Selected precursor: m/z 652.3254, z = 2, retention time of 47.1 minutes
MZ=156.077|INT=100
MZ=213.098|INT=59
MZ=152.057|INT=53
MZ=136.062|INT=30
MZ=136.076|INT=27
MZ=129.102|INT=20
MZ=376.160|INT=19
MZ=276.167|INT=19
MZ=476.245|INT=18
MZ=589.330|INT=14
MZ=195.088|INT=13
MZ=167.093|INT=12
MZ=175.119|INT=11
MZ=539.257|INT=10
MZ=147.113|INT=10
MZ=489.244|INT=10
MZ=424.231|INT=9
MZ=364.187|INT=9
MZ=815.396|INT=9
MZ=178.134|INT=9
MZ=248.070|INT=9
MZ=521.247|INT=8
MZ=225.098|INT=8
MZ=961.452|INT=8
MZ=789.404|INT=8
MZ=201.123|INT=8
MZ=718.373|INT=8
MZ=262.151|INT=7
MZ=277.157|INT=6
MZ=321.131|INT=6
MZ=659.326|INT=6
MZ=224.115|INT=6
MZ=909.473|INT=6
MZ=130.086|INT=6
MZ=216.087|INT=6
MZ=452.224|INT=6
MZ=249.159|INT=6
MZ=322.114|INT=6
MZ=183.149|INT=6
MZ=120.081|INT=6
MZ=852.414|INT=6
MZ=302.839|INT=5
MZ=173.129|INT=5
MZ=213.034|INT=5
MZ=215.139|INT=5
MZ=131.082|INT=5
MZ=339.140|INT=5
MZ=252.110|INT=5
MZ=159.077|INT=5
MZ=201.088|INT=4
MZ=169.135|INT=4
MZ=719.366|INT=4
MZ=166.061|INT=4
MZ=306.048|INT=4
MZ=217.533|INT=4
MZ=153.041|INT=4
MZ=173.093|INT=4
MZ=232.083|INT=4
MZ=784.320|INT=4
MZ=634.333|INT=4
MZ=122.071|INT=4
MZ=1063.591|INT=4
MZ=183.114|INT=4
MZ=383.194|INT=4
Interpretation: LSNHSLYLYGH
How sure: almost certain
Also possible: none
Modifications: none | Formula: C60H86N16O17 | Precursor error: +0.4 ppm | Bonds covered: 7 of 10 | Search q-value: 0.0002 | Source protein: Ferric uptake regulation protein (fur, B4EV74) | Taxon: Proteus mirabilis | Residues the ladder does not order: L1-S2, N3-H4, L6-Y7
Fragment matches: 156.077 y1, 213.098 y2, 136.076 immonium Y, 376.160 y3, 195.088 y2-H2O, 539.257 b5, 489.244 y4, 424.231 a4, 364.187 SLY internal, 815.396 b7, 521.247 b5-H2O, 201.123 b2, 321.131 SNH-H2O internal, 452.224 b4, 852.414 y7, 173.129 a2, 339.140 SNH internal, 634.333 b6-H2O, 183.114 b2-H2O, 383.194 y6++

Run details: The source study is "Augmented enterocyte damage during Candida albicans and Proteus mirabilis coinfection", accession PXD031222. The study covers Candida albicans and Proteus mirabilis HI4320. Sample details: strain: HI4320; medium: KBM cell culture medium; treatment: none (unconditioned medium); time: 5 h. Digestion was done with trypsin. Mass spectrometer used: Q Exactive HF.